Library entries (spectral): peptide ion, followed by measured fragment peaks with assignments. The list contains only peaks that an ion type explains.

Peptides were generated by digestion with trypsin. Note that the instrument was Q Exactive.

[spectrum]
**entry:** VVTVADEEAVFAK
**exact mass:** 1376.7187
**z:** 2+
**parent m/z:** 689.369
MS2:
120.081 / 17 [Imm-F]
130.087 / 8 [y1-NH3]
147.113 / 20 [y1]
159.077 / 5 [int(AD-CO)]
171.113 / 6 [int(VA)]
171.150 / 100 [a2]
187.072 / 5 [int(AD)]
199.145 / 55 [b2]
201.087 / 5 [int(EA)]
201.124 / 33 [y2-NH3]
218.150 / 18 [y2]
219.150 / 3 [int(VF-CO)]
245.076 / 8 [int(DE)]
247.145 / 4 [int(VF)]
272.161 / 3 [int(TVA)]
282.182 / 34 [b3-H2O]
300.157 / 7 [int(EAV)]
300.192 / 22 [b3]
316.114 / 7 [int(ADE)]
318.182 / 6 [int(AVF)]
330.129 / 7 [int(EEA)]
365.219 / 35 [y3]
374.121 / 11 [int(DEE)]
445.156 / 26 [int(ADEE)]
464.288 / 8 [y4]
535.323 / 12 [y5]
664.366 / 5 [y6]
793.409 / 9 [y7]
908.436 / 14 [y8]
979.475 / 36 [y9]
1078.545 / 3 [y10]
1179.588 / 13 [y11]
P(correct): 99%

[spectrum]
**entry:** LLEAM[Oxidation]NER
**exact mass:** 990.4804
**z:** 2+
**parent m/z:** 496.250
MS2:
102.056 / 7 [Imm-E]
112.088 / 3 [Imm-R-NH3]
158.092 / 3 [y1-NH3]
175.120 / 19 [y1]
199.181 / 73 [a2]
227.176 / 15 [b2]
287.134 / 1 [y2-NH3]
304.162 / 4 [y2]
383.168 / 1 [y6++]
401.177 / 4 [y3-NH3]
418.209 / 8 [y3]
501.242 / 7 [y4-CH4SO]
565.241 / 4 [y4]
572.280 / 40 [y5-CH4SO]
636.279 / 18 [y5]
701.323 / 100 [y6-CH4SO]
765.323 / 29 [y6]
814.410 / 23 [y7-CH4SO]
878.406 / 8 [y7]
P(correct): 99%

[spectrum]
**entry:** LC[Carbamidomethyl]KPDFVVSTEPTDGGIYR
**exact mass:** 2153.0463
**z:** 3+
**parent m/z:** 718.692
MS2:
102.054 / 6 [Imm-E]
112.087 / 1 [Imm-R-NH3]
120.081 / 11 [Imm-F]
133.043 / 2 [Imm-C(cam)]
136.076 / 5 [Imm-Y]
158.093 / 2 [y1-NH3]
171.113 / 6 [int(GI)]
175.120 / 11 [y1]
181.097 / 2 [int(PT-H2O)]
185.093 / 2 [int(PD-CO)]
199.108 / 3 [int(PT)]
213.088 / 10 [int(PD)]
246.127 / 2 [a2]
274.123 / 8 [b2]
289.134 / 4 [int(C[Carbamidomethyl]K)]
314.137 / 2 [int(PTD)]
321.156 / 4 [y2-NH3]
338.182 / 3 [y2]
360.155 / 15 [int(PDF)]
428.180 / 2 [int(PTDGG)]
430.719 / 3 [b7++]
459.226 / 10 [int(PDFV)]
508.287 / 1 [y4]
548.289 / 1 [y5-NH3]
558.291 / 3 [int(PDFVV)]
565.311 / 49 [y5]
680.337 / 16 [y6]
761.360 / 7 [b6]
763.370 / 2 [y7-H2O]
781.387 / 20 [y7]
832.441 / 14 [a7]
860.428 / 14 [b7]
861.418 / 9 [y8-NH3]
878.436 / 100 [y8]
959.496 / 3 [b8]
989.462 / 2 [y9-H2O]
990.478 / 1 [b18++]
1007.474 / 6 [y9]
1108.521 / 4 [y10]
1195.563 / 8 [y11]
P(correct): 99%

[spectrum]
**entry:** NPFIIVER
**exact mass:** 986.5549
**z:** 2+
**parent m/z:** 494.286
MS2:
112.087 / 4 [Imm-R-NH3]
120.081 / 38 [Imm-F]
158.093 / 9 [y1-NH3]
175.119 / 50 [y1]
185.165 / 6 [int(IV-CO)]
195.077 / 11 [b2-NH3]
201.123 / 8 [int(VE-CO)]
212.103 / 8 [b2]
213.159 / 3 [int(IV)]
217.134 / 22 [int(PF-CO)]
229.119 / 9 [int(VE)]
233.166 / 11 [int(FI-CO)]
245.129 / 14 [int(PF)]
261.160 / 7 [int(FI)]
287.135 / 11 [y2-NH3]
304.162 / 7 [y2]
341.161 / 9 [b3-H2O]
342.144 / 15 [b3-NH3]
359.173 / 10 [b3]
374.243 / 2 [int(FII)]
385.220 / 2 [y3-H2O]
386.202 / 8 [y3-NH3]
403.230 / 34 [y3]
499.290 / 3 [y4-NH3]
516.314 / 100 [y4]
629.398 / 85 [y5]
776.470 / 56 [y6]
P(correct): 99%